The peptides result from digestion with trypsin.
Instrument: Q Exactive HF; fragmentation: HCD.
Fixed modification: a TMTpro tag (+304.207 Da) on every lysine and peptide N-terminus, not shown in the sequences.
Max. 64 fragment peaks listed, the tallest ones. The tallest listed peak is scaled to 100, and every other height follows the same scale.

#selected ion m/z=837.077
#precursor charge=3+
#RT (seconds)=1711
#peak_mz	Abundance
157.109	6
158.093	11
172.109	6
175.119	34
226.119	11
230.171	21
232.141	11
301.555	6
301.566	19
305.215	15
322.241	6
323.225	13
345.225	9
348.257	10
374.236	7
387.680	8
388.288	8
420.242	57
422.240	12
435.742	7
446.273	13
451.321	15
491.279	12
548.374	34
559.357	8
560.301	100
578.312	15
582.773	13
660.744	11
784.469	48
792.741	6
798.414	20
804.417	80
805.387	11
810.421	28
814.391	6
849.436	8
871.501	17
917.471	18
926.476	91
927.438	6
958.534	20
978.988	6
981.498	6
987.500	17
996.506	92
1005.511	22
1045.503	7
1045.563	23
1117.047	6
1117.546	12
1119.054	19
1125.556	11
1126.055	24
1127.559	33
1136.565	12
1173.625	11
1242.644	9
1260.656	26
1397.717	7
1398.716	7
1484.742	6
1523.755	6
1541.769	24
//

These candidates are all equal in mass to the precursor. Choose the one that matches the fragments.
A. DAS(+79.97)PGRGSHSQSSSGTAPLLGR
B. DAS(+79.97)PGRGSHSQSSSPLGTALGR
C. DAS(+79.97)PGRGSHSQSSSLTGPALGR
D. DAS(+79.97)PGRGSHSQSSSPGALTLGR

D: DAS(+79.97)PGRGSHSQSSSPGALTLGR.

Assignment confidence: 98%
Peak labels: 175.119 is y(1) +R; 232.141 is y(2) +G; 345.225 is y(3) +L; 446.273 is y(4) +T; 559.357 is y(5) +L; 784.469 is y(8) +PGA; 871.501 is y(9) +S; 958.534 is y(10) +S; 1045.563 is y(11) +S; 1173.625 is y(12) +Q; 1260.656 is y(13) +S; 1397.717 is y(14) +H; 1484.742 is y(15) +S; 1541.769 is y(16) +G; 849.436 is y(17)^2 +R; 926.476 is y(19)^2 +PG; 1045.503 is y(21)^2 +AS(+79.97); 420.242 is b(1) +D; 491.279 is b(2) +A; 157.109 is y(1)-18; 158.093 is y(1)-17; 578.312 is y(12)-18^2; 1242.644 is y(13)-18; 1523.755 is y(16)-18; 917.471 is y(19)-18^2; 996.506 is y(21)-98^2; 560.301 is b(3)-98; 435.742 is b(6)-98^2; 814.391 is b(14)-98^2; 804.417 is p-98^3; 226.119 is int(PGA); 305.215 is cleaved tag; 1398.716 is y(14) iso1